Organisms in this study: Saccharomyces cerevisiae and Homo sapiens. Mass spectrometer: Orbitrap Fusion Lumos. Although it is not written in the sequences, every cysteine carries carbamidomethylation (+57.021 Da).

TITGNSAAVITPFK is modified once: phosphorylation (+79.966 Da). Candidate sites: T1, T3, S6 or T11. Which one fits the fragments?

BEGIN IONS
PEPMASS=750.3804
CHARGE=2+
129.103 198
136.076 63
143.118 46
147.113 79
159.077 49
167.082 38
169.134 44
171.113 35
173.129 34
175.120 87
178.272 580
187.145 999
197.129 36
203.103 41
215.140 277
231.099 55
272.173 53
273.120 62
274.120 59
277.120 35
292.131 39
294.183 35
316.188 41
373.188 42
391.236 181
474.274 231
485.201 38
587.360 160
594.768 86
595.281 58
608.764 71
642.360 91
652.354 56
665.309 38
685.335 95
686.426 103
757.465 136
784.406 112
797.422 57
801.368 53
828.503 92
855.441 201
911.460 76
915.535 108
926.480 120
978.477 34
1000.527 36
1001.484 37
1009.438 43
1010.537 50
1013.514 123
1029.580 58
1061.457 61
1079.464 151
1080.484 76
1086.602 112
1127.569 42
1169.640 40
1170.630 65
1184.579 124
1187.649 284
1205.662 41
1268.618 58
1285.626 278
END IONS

ion(s): y6 at 784.406, y7 at 855.441 and y8 at 926.480 | fits: T11 | does not fit: S6. A modification at T11 accounts for y7 at 855.441, y9 at 1013.514 and y11 at 1184.579, whereas one at T3 does not. Supporting ion data: b2 at 215.140, y7 at 855.441 and y12 at 1285.626. Fit: T11, not T1. The modified residue is T11: TITGNSAAVIT(+79.97)PFK.

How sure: 0.99
Peak identities:
y1-H2O 129.103
AV-CO internal 143.118
y1 147.113
TG internal 159.077
AV internal 171.113
a2 187.145
b2-H2O 197.129
b2 215.140
TGN internal 273.120
y2 294.183
b3 316.188
y3 391.236
y4-H3PO4 474.274
y5-H3PO4 587.360
y5 685.335
y6-H3PO4 686.426
y7-H3PO4 757.465
y6 784.406
b9-H2O 797.422
y8-H3PO4 828.503
y7 855.441
y9-H3PO4 915.535
y8 926.480
y9 1013.514
y10-H3PO4 1029.580
y11-H3PO4 1086.602
y11 1184.579
y12-H3PO4 1187.649
y12 1285.626